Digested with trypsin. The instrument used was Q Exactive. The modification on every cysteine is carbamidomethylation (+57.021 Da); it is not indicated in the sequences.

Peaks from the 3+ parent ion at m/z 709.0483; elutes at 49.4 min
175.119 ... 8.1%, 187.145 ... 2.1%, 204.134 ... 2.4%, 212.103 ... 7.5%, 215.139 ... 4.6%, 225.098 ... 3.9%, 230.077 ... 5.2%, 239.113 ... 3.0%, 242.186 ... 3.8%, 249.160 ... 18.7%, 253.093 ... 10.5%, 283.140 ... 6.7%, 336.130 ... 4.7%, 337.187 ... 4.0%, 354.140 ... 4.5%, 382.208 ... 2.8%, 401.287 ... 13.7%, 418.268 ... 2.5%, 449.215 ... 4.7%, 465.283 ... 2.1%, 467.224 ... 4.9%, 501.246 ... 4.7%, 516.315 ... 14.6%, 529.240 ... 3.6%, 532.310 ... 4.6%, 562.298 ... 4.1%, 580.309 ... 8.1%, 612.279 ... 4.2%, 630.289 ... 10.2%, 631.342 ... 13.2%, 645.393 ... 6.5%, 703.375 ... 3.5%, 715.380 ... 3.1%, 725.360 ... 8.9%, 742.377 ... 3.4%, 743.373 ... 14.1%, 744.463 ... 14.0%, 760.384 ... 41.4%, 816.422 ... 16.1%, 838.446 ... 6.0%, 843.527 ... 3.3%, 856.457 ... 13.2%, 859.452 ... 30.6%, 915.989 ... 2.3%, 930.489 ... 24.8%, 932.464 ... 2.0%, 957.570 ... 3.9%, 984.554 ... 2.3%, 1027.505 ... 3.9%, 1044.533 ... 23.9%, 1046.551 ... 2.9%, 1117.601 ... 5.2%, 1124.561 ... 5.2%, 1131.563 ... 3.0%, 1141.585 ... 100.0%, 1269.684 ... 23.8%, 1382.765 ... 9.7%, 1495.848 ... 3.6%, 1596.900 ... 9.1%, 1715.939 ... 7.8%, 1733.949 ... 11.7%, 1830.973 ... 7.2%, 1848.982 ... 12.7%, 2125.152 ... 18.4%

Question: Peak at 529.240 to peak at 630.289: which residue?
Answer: Gap of 101.049 observed, consistent with residue mass 101.048 for threonine (T).

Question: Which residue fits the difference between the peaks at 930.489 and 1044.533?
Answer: The gap equals 114.044 and corresponds to asparagine (N), which has a residue mass of 114.043.

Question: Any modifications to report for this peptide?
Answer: No modifications to list.

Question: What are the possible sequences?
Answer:
* YIDHTLLKPNAVEDDIIR (0.99)

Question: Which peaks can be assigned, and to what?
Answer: 1141.585 -> y10+, 760.384 -> y6+, 859.452 -> y7+, 930.489 -> y8+, 1044.533 -> y9+, 1269.684 -> y11+, 249.160 -> a2+, 516.315 -> y4+, 743.373 -> b6+, 401.287 -> y3+, 631.342 -> y5+, 856.457 -> b7+, 1848.982 -> y16+, 1733.949 -> y15+, 253.093 -> int(DH), 630.289 -> b5+, 1382.765 -> y12+, 1596.900 -> y14+, 725.360 -> b6-H2O+, 175.119 -> y1+, 1715.939 -> y15-H2O+, 212.103 -> int(PN), 1830.973 -> y16-H2O+, 283.140 -> int(PNA), 838.446 -> b7-H2O+, 1124.561 -> y10-NH3+, 467.224 -> int(IDHT), 501.246 -> a4+, 336.130 -> int(DHT-H2O), 215.139 -> int(TL), 354.140 -> int(DHT), 612.279 -> b5-H2O+, 1027.505 -> y9-NH3+, 225.098 -> int(DH-CO), 242.186 -> int(LK), 1495.848 -> y13+, 529.240 -> b4+, 703.375 -> precursor-NH3+++, 742.377 -> y6-H2O+, 715.380 -> a6+, 239.113 -> int(HT), 382.208 -> int(PNAV), 984.554 -> b8+, 915.989 -> y16-H2O++, 465.283 -> int(HTLL), 187.145 -> int(TL-CO)